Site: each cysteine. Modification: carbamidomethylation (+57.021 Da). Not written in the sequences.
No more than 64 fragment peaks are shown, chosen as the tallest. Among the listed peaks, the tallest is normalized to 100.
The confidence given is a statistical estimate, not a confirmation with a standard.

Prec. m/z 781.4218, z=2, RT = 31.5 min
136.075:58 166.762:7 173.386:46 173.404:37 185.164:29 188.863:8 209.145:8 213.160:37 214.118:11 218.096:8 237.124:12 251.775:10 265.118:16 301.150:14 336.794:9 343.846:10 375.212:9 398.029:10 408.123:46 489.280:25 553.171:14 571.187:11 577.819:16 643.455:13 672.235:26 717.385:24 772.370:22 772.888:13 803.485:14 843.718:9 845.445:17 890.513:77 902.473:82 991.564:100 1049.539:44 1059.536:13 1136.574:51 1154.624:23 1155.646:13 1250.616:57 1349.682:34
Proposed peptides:
  LVVNSFGQEVGVASR (99%)
Mods: none | Chemical formula: C68H112N20O22 | Error: +1.9 ppm | Explained intensity: 38% | Protein: Penicillin-binding protein PbpB (pbpB1, A0A0D8FXR8) | Protein's organism: Ferrimicrobium acidiphilum
Fragment ions:
136.075 58 unknown
166.762 7 unknown
173.386 46 unknown
173.404 37 unknown
185.164 29 a2
188.863 8 unknown
209.145 8 unknown
213.160 37 b2
214.118 11 unknown
218.096 8 unknown
237.124 12 unknown
251.775 10 unknown
265.118 16 unknown
301.150 14 int. VNS
336.794 9 unknown
343.846 10 unknown
375.212 9 unknown
398.029 10 unknown
408.123 46 unknown
489.280 25 y5
553.171 14 unknown
571.187 11 unknown
577.819 16 unknown
643.455 13 unknown
672.235 26 unknown
717.385 24 b7
772.370 22 unknown
772.888 13 unknown
803.485 14 unknown
843.718 9 unknown
845.445 17 b8
890.513 77 unknown
902.473 82 y9
991.564 100 unknown
1049.539 44 y10
1059.536 13 unknown
1136.574 51 y11
1154.624 23 unknown
1155.646 13 unknown
1250.616 57 y12
1349.682 34 y13

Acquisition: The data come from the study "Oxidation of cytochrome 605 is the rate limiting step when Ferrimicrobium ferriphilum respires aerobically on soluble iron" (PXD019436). Sampled organism(s): Ferrimicrobium acidiphilum DSM 19497. The sample: run type: fraction series; strain: DSM 19497; material: cells; fraction: basic reverse phase fraction 11. Digest: trypsin. Instrument = Orbitrap Fusion; fragmentation = HCD.